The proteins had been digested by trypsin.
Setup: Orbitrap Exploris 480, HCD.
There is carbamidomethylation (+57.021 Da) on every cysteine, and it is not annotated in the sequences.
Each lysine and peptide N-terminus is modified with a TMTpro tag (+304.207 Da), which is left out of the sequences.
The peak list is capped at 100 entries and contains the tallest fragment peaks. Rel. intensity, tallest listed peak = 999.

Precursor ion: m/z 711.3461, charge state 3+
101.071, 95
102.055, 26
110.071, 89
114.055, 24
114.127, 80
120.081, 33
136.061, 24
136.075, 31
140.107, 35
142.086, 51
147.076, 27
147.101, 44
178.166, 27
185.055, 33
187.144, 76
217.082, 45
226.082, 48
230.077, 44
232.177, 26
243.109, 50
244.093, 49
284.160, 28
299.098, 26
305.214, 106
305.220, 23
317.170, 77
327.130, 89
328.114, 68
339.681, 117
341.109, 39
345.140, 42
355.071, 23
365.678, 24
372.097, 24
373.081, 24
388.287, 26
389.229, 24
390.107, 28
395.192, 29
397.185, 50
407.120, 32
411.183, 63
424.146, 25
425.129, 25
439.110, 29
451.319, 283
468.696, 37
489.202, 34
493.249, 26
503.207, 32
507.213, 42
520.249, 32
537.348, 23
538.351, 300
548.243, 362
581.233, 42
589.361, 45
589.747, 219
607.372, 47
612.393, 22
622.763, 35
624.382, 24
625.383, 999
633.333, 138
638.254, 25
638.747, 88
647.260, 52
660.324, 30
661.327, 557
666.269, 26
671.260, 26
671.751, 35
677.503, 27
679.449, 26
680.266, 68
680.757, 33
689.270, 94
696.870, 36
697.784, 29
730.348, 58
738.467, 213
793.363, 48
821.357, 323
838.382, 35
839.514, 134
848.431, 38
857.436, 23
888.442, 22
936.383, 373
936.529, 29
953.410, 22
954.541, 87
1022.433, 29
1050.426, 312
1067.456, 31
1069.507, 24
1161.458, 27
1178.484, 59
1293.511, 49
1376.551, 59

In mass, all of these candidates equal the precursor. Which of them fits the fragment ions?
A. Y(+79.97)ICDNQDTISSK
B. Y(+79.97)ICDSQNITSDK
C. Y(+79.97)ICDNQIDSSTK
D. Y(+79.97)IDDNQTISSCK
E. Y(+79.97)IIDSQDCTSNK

A

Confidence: high
What each peak is: 101.071: Imm-Q, 136.075: Imm-Y, 217.082: DT internal, 230.077: DN internal, 243.109: NQ internal, 244.093: QD internal, 305.214: cleaved tag, 327.130: QDT-H2O internal, 345.140: QDT internal, 390.107: CDN internal, 451.319: y1, 520.249: a1, 538.351: y2, 548.243: b1, 607.372: y3-H2O, 625.383: y3, 633.333: a2, 661.327: b2, 738.467: y4, 793.363: a3, 821.357: b3, 839.514: y5, 936.383: b4, 936.529: y6-H2O, 954.541: y6, 1022.433: a5, 1050.426: b5, 1161.458: b6-NH3, 1178.484: b6, 1293.511: b7, 1376.551: b8-H2O